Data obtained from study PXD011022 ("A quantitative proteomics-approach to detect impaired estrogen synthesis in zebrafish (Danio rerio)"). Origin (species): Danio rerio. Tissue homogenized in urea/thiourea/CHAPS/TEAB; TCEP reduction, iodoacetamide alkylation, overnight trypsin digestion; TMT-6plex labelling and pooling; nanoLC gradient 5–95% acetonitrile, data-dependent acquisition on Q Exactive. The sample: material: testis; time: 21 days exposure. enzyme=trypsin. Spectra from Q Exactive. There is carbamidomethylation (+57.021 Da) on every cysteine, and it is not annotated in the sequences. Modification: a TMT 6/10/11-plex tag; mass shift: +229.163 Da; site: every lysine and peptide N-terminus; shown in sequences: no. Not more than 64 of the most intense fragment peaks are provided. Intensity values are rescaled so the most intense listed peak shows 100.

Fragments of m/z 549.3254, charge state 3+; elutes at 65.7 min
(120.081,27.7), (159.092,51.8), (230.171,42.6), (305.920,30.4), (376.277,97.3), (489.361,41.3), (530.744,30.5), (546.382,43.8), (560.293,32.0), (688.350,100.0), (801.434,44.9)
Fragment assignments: 376.277 -> y1 +K, 489.361 -> y2 +I, 546.382 -> y3 +G, 560.293 -> b3 +DQS, 688.350 -> b4 +Q, 801.434 -> b5 +L, 159.092 -> Imm-W, 230.171 -> intact tag
Likeliest peptide: DQSQLIWGIK
Posterior probability: 99%
Other candidates: none close
Formula: C70[13C]8H126N16[15N]2O20
Theoretical neutral mass: 1644.9605 Da
Precursor mass error: -3.7 ppm
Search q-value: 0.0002
Protein match: Poly [ADP-ribose] polymerase 1 (parp1, Q5RHR0)
Residues: 234-243
Organism: Danio rerio
Observed mass: 1644.954 Da